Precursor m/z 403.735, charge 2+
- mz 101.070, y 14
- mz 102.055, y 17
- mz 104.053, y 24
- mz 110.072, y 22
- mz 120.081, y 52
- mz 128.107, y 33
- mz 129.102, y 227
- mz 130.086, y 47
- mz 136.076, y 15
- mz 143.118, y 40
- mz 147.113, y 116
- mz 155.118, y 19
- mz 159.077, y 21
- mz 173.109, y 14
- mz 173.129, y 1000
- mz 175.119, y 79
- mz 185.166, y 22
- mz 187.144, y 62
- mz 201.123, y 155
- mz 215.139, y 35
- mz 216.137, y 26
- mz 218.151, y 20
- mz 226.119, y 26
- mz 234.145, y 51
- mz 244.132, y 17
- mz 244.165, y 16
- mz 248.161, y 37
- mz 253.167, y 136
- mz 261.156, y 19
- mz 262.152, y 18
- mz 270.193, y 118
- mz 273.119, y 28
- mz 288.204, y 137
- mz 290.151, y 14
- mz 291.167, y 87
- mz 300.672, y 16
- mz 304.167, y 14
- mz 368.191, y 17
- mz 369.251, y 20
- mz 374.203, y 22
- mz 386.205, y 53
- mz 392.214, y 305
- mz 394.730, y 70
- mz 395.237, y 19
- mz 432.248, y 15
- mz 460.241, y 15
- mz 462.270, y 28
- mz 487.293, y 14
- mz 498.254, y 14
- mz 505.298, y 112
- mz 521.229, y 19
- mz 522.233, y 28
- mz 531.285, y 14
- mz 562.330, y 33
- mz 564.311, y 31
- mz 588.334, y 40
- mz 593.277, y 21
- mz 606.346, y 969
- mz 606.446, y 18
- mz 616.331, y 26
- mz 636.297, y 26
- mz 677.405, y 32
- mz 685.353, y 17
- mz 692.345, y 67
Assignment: SITITGSK
ID confidence: 99%
PTMs: none
Formula: C34H63N9O13
Calculated monoisotopic mass: 805.4545 Da
Share of listed intensity explained: 69%
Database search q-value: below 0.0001
From protein: Large ribosomal subunit protein bL25 (rplY, F0RBH4)
Taxon: Cellulophaga lytica
Assignments: 173.129 [a2]; 606.346 [y6]; 392.214 [y4]; 129.102 [y1-H2O]; 201.123 [b2]; 147.113 [y1]; 505.298 [y5]; 291.167 [y3]; 394.730 [precursor-H2O^2]; 187.144 [IT-CO internal]; 234.145 [y2]; 130.086 [y1-NH3]; 588.334 [y6-H2O]; 215.139 [IT internal]; 216.137 [y2-H2O]; 374.203 [y4-H2O]; 159.077 [TG internal]; 487.293 [y5-H2O]

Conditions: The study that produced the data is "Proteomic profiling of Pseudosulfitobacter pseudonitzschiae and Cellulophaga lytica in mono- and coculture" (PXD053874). The study covers Cellulophaga lytica and Pseudosulfitobacter pseudonitzschiae. Recorded for this sample: material: cells from agar colonies; medium: RMAR agar (1.2% agar). Digestion was done with trypsin. Precursors were fragmented using HCD; instrument: Orbitrap Exploris 480.